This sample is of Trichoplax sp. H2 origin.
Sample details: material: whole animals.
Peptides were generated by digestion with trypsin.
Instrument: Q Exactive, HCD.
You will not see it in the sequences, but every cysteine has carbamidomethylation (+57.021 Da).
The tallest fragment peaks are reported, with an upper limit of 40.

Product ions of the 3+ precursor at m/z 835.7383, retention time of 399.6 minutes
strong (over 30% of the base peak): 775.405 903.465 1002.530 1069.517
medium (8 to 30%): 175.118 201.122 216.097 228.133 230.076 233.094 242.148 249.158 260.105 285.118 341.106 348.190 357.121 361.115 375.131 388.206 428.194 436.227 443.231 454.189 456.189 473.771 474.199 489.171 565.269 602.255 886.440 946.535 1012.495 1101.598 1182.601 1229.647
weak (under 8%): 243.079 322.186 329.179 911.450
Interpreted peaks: y1 +R at 175.118, y2 +F at 322.186, y3 +N at 436.227, y4 +E at 565.269, y6 +PI at 775.405, y6 2+ at 388.206, y7 +Q at 903.465, y8 +V at 1002.530, y9 +V at 1101.598, y10 +Q at 1229.647, b3 +EMN at 375.131, b4 +V at 474.199, y7-NH3 at 886.440, y7-H2O 2+ at 443.231, b2-H2O at 243.079, b3-H2O at 357.121, b4-H2O at 456.189, a2 at 233.094, internal-TN at 216.097, internal-NL at 228.133, internal-LQ at 242.148, internal-ITN at 329.179
Hits:
1. EMNVMDDITNLQVVQPIENFR | 0.99
Formula: C107H173N29O36S2
Matched intensity: 61%
Backbone bonds with an ion: 11 of 20
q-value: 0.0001
From protein: Small ribosomal subunit protein eS17 (TRIADDRAFT_37356, B3RRT8)